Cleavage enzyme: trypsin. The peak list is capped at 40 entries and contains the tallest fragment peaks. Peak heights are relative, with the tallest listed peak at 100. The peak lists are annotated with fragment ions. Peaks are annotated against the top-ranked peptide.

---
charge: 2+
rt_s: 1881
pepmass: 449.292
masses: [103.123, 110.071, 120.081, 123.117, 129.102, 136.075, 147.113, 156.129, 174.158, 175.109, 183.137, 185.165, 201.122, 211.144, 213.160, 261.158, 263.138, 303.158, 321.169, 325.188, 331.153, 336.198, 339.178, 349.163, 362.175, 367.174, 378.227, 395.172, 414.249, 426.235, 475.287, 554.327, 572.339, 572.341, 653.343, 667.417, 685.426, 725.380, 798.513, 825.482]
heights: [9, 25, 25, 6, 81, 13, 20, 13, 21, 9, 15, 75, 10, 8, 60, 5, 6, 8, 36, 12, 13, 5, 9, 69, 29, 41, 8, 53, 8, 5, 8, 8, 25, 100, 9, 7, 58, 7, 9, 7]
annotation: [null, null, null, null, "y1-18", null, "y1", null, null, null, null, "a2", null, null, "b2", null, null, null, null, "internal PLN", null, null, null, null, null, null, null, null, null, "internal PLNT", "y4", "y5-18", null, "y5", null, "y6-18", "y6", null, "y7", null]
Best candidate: VLLPLNTK
Estimated probability: 98%
Alternatives: n/a
Chemical formula: C42H76N10O11
Theoretical neutral mass: 896.5695 Da
Matched intensity: 47%
Cleavages seen: 5 of 7
Peptide ends: one end was not made by the enzyme